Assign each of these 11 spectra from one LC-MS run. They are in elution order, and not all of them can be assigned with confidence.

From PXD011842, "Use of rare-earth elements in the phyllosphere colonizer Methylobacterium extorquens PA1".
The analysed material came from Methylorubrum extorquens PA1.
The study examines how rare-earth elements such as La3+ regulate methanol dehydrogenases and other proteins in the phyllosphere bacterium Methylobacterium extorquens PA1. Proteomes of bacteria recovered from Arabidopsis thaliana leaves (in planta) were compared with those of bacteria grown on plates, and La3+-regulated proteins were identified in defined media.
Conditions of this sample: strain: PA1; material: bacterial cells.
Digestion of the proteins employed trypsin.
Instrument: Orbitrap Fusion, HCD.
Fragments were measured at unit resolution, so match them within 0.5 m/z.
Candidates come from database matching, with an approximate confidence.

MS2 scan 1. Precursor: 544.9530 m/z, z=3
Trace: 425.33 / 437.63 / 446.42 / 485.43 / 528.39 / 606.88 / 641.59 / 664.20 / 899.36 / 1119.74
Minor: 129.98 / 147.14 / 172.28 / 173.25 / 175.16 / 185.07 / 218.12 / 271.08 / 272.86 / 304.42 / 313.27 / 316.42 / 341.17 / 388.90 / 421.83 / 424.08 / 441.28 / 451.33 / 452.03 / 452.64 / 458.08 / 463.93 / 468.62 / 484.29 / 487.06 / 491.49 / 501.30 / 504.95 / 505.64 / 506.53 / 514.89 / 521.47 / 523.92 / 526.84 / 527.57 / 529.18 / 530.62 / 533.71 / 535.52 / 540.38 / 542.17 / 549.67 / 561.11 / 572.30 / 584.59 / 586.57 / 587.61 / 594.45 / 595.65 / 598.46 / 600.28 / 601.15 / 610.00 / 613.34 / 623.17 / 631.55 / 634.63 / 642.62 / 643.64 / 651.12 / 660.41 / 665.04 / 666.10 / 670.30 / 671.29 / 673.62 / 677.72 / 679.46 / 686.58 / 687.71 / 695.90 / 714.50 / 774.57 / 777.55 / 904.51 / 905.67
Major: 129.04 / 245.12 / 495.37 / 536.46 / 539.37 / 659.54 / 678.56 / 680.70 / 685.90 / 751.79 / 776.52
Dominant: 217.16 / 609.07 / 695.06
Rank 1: MLATPSKKPSSPC(cam)TK (very strong)
Monoisotopic mass: 1631.8375 Da
Precursor mass error: -0.2 ppm
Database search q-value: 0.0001
Fragment matches:
ion	m/z
y1	147.14
y7	776.52
y7^2+	388.90
y8	904.51
y10	1119.74
y11^2+	609.07
y12^2+	659.54
y13^2+	695.06
y14^2+	751.79
b2	245.12
b3	316.42
a2	217.16
precursor-H2O^3+	539.37
y7 M+1	777.55

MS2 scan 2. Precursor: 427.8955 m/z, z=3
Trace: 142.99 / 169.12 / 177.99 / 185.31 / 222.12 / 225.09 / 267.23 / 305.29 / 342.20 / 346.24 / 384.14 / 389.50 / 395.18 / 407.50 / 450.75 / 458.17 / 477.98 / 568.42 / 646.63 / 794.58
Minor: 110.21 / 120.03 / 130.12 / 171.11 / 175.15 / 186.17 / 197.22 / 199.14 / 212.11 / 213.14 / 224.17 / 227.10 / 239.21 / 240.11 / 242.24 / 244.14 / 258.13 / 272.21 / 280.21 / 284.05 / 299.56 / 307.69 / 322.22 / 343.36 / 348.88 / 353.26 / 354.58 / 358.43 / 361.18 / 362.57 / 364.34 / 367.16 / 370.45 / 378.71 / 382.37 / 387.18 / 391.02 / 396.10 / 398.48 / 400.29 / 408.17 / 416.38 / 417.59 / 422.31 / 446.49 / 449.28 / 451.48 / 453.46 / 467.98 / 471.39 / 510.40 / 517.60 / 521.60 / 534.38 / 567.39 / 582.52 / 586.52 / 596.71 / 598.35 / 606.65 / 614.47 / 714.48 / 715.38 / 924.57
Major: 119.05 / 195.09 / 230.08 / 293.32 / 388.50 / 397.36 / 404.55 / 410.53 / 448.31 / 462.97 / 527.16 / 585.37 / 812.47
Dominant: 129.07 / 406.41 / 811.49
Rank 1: TQKLPEHSWR (very strong)
Monoisotopic mass: 1280.6626 Da
Precursor mass error: +1.6 ppm
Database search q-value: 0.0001
Fragment matches:
ion	m/z
y1	175.15
y2	361.18
y3	448.31
y4	585.37
y4^2+	293.32
y5	714.48
y6	811.49
y6^2+	406.41
y7	924.57
y7^2+	462.97
y8^2+	527.16
b2	230.08
b4	471.39
y4-H2O	567.39
y6-H2O^2+	397.36
b2-H2O	212.11
immonium H	110.21
y3 M+1	449.28
y4 M+1	586.52
y5 M+1	715.38
y6 M+1	812.47

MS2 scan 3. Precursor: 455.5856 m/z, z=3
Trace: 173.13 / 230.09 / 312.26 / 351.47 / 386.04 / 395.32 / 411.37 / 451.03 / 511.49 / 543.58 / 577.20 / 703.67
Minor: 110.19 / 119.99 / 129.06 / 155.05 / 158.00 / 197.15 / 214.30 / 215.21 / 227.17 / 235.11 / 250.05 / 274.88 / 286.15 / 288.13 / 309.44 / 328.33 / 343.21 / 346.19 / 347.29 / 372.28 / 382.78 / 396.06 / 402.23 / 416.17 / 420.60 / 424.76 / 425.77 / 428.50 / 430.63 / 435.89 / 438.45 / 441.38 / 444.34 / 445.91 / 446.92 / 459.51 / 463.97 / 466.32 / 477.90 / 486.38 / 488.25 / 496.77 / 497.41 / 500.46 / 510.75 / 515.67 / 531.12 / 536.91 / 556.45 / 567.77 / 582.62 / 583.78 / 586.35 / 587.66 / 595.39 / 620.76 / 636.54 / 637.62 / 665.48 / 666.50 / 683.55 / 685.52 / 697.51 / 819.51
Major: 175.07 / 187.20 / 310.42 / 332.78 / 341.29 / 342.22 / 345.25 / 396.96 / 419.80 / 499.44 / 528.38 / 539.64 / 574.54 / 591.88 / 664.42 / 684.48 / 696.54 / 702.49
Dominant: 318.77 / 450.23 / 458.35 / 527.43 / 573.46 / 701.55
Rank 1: GREIAHQDIGLR (very strong)
Monoisotopic mass: 1363.7320 Da
Precursor mass error: +2.1 ppm
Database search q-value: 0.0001
Fragment matches:
ion	m/z
y1	175.07
y3	345.25
y4	458.35
y5	573.46
y6	701.55
y7^2+	419.80
b2	214.30
b5	527.43
b6	664.42
b6^2+	332.78
b7^2+	396.96
b9^2+	510.75
b9^3+	341.29
b10^2+	539.64
immonium H	110.19
y4 M+1	459.51
b5 M+1	528.38
y5 M+1	574.54
b6 M+1	665.48
y6 M+1	702.49

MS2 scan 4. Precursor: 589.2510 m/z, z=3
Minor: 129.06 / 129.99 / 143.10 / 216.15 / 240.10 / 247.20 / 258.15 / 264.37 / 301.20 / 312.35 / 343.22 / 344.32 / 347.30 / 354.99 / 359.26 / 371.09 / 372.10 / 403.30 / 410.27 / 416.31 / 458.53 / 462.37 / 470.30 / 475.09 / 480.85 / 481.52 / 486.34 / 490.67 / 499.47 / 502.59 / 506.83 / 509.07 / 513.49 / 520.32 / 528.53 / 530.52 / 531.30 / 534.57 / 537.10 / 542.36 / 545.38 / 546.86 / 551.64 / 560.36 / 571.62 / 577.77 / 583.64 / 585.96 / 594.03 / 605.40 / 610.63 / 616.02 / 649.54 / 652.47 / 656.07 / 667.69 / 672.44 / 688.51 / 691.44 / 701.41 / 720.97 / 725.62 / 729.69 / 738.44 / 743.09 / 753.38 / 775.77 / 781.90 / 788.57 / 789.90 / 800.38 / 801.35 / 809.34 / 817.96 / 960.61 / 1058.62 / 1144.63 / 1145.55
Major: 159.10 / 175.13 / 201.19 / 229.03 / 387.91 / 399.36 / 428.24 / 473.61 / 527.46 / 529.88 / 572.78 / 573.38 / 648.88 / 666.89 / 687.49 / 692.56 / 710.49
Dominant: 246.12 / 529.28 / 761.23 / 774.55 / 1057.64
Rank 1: MNTSSTSPWSC(cam)GASHR (very strong)
Monoisotopic mass: 1764.7308 Da
Precursor mass error: +0.2 ppm
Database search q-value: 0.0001
Fragment matches:
ion	m/z
y1	175.13
y2	312.35
y3	399.36
y4	470.30
y5	527.46
y5^2+	264.37
y6	687.49
y6^2+	344.32
y7	774.55
y7^2+	387.91
y8	960.61
y8^2+	480.85
y9	1057.64
y9^2+	529.28
y10	1144.63
y10^2+	572.78
y12^2+	666.89
y13^2+	710.49
y14^2+	761.23
y15^2+	817.96
b2	246.12
b3	347.30
b12^2+	648.88
b6-NH3	605.40
b7-H2O	691.44
precursor-H2O^3+	583.64
immonium W	159.10
y5 M+1	528.53
y6 M+1	688.51
y9 M+1	1058.62
y10 M+1	1145.55

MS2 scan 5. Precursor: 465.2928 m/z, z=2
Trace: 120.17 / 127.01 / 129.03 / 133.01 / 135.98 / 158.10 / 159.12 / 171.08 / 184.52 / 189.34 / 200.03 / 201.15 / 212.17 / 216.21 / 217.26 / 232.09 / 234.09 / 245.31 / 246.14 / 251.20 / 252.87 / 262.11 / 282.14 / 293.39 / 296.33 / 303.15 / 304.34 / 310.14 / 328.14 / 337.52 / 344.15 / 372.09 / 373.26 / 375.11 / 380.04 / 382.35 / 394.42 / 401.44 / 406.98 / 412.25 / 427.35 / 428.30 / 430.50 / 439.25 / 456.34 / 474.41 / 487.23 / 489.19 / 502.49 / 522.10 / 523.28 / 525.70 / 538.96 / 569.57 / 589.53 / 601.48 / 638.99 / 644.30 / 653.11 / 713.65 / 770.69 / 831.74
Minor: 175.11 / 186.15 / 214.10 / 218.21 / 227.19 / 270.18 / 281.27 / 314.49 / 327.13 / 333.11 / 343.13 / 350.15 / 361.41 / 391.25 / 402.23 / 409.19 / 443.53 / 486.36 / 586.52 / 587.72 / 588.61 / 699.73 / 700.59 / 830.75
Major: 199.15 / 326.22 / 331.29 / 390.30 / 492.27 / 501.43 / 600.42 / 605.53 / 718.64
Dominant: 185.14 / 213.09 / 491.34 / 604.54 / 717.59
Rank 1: VLLLTGASR (very strong)
Monoisotopic mass: 928.5706 Da
Precursor mass error: +0.5 ppm
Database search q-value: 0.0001
Fragment matches:
ion	m/z
y1	175.11
y2	262.11
y4	390.30
y5	491.34
y6	604.54
y7	717.59
b2	213.09
b3	326.22
y6-H2O	586.52
a2	185.14
y4 M+1	391.25
y5 M+1	492.27
y6 M+1	605.53
y7 M+1	718.64

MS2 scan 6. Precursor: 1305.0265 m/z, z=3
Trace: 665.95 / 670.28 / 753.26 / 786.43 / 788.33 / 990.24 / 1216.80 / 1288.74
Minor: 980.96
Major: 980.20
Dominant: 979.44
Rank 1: VLAAAAVGDANTAAIVYEKQERLTADEAIAGDLSAAVVR (weak)
Fragment matches:
ion	m/z
y19^2+ or b20^2+	979.44

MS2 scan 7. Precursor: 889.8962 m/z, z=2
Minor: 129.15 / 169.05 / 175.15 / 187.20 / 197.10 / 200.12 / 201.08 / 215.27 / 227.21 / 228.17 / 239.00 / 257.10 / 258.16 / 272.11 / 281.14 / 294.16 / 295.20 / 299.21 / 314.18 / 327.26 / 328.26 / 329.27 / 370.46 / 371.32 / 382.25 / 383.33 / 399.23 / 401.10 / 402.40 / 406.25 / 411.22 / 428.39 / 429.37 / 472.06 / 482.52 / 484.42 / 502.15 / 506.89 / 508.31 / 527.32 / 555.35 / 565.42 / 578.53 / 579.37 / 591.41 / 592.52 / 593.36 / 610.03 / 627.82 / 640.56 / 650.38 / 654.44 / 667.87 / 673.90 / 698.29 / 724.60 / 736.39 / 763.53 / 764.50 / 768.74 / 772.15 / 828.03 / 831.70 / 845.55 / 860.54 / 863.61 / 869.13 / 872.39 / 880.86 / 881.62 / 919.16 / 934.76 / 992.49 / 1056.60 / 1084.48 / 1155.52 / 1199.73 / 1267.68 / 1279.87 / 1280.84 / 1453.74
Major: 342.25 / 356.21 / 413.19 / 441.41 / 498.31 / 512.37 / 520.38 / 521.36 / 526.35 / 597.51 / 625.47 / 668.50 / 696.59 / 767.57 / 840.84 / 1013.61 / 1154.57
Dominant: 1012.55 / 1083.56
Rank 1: VPEDALAAPC(cam)GC(cam)YAER (very strong)
Monoisotopic mass: 1777.7764 Da
Precursor mass error: +0.8 ppm
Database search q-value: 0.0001
Fragment matches:
ion	m/z
y1	175.15
y5	698.29
y8	1012.55
y8^2+	506.89
y9	1083.56
y10	1154.57
y11	1267.68
y13	1453.74
b4	441.41
b5	512.37
b6	625.47
b7	696.59
b8	767.57
y4-H2O	520.38
a5	484.42
a6	597.51
a7	668.50
b8 M+1	768.74
y8 M+1	1013.61
y9 M+1	1084.48
y10 M+1	1155.52

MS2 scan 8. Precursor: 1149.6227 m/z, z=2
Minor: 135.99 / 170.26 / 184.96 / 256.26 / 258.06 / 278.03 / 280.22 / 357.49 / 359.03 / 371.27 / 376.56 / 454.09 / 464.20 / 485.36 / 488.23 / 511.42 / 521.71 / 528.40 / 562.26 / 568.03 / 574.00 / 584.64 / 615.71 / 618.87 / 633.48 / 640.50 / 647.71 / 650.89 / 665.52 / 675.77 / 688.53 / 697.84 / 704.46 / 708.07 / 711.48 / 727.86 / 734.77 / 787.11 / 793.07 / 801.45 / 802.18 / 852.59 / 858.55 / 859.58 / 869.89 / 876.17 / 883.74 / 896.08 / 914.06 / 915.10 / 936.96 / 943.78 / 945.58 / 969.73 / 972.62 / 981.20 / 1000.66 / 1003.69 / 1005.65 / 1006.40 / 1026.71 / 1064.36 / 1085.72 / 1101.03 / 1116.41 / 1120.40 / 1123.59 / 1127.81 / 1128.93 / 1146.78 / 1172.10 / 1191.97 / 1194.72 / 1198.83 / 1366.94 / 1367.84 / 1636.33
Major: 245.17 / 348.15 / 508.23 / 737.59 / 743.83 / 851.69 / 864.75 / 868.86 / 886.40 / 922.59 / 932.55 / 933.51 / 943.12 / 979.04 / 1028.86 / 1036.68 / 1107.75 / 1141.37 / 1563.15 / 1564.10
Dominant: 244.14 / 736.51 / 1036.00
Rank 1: LDPTTHAPVPALSGEDLVAAVPK (very strong)
Monoisotopic mass: 2297.2267 Da
Precursor mass error: +1.8 ppm
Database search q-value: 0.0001
Fragment matches:
ion	m/z
y2	244.14
y5	485.36
y6	584.64
y11	1085.72
y12	1198.83
y14	1366.94
y16	1563.15
y21^2+	1036.00
b5	528.40
b6	665.52
b7	736.51
b9	932.55
b13^2+	650.89
b5-NH3	511.42
b7 M+1	737.59
y14 M+1	1367.84
y16 M+1	1564.10

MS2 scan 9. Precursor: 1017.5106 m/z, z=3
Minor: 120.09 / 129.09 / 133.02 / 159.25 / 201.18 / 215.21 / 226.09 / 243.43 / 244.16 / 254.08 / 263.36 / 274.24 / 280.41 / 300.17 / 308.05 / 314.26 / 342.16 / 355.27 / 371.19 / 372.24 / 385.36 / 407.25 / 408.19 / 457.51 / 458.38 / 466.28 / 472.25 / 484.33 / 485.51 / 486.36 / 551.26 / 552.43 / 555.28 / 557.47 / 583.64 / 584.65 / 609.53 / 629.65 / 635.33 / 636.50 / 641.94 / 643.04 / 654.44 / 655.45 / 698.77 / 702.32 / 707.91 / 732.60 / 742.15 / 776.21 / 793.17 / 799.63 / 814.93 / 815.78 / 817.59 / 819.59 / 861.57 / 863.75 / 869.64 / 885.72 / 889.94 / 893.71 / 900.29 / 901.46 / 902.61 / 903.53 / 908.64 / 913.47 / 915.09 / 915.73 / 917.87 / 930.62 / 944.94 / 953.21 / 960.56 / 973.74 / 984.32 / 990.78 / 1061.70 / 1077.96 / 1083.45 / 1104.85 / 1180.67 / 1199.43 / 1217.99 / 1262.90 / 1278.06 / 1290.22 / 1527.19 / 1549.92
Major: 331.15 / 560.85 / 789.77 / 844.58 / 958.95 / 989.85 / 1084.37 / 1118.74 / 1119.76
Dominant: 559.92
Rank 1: ELGLAVADKADSQDIC(cam)FVPQGGYADVIAK (very strong)
Monoisotopic mass: 3049.5067 Da
Precursor mass error: +1.1 ppm
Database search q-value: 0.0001
Fragment matches:
ion	m/z
y3	331.15
y9	893.71
y11	1118.74
y11^2+	559.92
y12	1217.99
y12^2+	609.53
y22^2+	1199.43
b2	243.43
b5	484.33
b6	583.64
b7	654.44
b14-H2O^2+	698.77
a9	869.64
b6 M+1	584.65
y11 M+1	1119.76

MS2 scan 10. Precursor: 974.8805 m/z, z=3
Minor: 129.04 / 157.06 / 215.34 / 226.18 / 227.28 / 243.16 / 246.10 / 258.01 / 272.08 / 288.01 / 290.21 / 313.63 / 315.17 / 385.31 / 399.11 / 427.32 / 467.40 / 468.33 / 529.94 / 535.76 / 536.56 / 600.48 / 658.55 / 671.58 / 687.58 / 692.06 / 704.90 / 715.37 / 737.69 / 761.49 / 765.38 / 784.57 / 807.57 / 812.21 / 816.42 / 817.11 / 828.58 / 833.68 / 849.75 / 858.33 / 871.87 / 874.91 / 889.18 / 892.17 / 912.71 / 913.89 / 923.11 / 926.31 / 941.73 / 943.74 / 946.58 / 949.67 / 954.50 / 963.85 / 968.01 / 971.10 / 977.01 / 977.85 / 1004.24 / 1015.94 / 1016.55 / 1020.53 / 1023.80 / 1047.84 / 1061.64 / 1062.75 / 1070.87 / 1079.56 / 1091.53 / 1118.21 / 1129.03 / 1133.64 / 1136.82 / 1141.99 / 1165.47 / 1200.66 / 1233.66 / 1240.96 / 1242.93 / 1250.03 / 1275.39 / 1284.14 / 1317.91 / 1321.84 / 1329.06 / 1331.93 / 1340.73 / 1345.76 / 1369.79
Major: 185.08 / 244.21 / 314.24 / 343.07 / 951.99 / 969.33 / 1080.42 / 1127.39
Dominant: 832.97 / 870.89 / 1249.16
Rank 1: ALELPAGIKAEDIQASMDKGILTVTLPK (very strong)
Monoisotopic mass: 2921.6147 Da
Precursor mass error: +1.7 ppm
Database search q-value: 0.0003
Fragment matches:
ion	m/z
y2	244.21
y9	941.73
y14^2+	737.69
y16^2+	858.33
y19^2+	1015.94
y20^2+	1079.56
y23^2+	1200.66
y24^2+	1249.16
y24^3+	832.97
y25^3+	870.89
y26^2+	1369.79
y26^3+	913.89
b2	185.08
b3	314.24
b4	427.32
b8	765.38
b13	1321.84
b25^2+	1284.14
b27^3+	926.31
y2-H2O	226.18
y18-H2O^2+	971.10
y21-H2O^2+	1127.39
b10-H2O	946.58
a2	157.06

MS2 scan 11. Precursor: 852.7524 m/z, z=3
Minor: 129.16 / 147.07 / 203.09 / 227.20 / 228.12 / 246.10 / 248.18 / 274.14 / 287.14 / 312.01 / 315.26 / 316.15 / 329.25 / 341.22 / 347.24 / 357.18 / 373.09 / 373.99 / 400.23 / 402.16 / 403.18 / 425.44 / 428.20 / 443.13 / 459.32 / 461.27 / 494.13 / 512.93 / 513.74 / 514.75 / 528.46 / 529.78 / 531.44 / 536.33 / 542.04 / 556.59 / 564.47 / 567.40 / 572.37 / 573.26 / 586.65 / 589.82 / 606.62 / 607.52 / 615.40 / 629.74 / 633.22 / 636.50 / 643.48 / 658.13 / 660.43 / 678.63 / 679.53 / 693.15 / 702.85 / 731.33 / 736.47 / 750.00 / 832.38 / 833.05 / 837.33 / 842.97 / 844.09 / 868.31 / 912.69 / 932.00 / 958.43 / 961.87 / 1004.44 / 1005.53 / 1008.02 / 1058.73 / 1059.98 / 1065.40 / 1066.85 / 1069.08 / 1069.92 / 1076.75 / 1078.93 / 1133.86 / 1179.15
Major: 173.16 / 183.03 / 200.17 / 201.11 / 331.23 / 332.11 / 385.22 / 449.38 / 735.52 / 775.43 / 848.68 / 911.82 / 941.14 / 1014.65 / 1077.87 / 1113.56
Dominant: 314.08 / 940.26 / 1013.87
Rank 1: EAMAQFGSADSGASLGDILGAAFNKK (very strong)
Monoisotopic mass: 2555.2326 Da
Precursor mass error: +1.1 ppm
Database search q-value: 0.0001
Fragment matches:
ion	m/z
y1	147.07
y4	536.33
y5	607.52
y7	735.52
y8	848.68
y9	961.87
y10	1076.75
y11	1133.86
y11^2+	567.40
y17^2+	832.38
y18^2+	868.31
y21^2+	1013.87
y22^2+	1077.87
y23^2+	1113.56
b2	201.11
b3	332.11
b4	403.18
b5	531.44
y1-H2O	129.16
y10-H2O	1058.73
b3-H2O	314.08
b4-H2O	385.22
a2	173.16
y6-H2O or b6-H2O	660.43
y19^2+ or b19^2+	911.82
y20^2+ or b20^2+	940.26